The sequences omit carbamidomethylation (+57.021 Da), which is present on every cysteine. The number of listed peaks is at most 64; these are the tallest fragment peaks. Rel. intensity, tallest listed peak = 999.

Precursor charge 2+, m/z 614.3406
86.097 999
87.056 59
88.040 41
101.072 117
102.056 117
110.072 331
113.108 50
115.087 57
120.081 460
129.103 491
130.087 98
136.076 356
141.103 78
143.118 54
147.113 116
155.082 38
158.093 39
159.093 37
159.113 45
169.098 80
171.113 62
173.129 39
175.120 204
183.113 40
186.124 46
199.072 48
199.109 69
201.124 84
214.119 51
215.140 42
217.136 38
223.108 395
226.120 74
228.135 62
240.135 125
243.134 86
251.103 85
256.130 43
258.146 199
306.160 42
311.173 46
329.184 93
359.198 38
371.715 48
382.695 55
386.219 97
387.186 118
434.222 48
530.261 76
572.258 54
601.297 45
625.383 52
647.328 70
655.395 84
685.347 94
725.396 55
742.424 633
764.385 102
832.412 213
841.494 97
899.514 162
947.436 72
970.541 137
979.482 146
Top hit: unassigned

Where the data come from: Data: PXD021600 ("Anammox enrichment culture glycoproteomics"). Species in the dataset: Candidatus Kuenenia stuttgartensis and Candidatus Brocadia sapporoensis. Experimental condition: material: enrichment culture biomass. Digestion enzyme: trypsin. The mass spectrometer used was Q Exactive, with HCD as the fragmentation method.